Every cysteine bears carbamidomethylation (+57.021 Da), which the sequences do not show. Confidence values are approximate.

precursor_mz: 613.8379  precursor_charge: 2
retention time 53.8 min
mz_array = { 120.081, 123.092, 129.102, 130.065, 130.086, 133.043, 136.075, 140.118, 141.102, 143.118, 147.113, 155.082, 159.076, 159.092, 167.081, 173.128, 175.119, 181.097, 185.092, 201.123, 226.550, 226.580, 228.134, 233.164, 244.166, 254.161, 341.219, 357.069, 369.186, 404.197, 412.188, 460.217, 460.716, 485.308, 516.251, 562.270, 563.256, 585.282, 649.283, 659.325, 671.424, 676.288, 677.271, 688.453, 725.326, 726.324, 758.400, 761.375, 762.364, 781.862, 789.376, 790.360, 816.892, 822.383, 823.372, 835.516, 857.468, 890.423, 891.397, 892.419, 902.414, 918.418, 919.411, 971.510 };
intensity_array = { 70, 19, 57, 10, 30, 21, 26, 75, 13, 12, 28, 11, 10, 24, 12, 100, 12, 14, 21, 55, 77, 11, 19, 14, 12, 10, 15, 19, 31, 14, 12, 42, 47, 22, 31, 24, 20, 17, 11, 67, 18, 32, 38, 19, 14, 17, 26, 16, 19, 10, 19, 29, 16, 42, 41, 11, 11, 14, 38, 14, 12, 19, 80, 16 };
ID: AALNVVPSNWR
Assignment confidence: 90%
Mods: none
Chemical formula: C55H87N17O15
Calculated monoisotopic mass: 1225.6568 Da
Mass error: +3.7 ppm
Intensity explained: 11%
Cleavages seen: 6 of 10
Stretches of unproven order: A1-L3, S8-W10
Assignments: y(5) = 659.325 | y(6) = 758.400 | immonium W = 159.092 | y(4) = 562.270 | y(8) = 971.510 | y(1) = 175.119 | y(7) = 857.468

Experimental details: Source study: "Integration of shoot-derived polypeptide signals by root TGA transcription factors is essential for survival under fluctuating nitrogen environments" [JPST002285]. The sample was prepared from Arabidopsis thaliana. Protease: trypsin. For these measurements the instrument was Orbitrap Exploris 480 and fragmentation was done by HCD.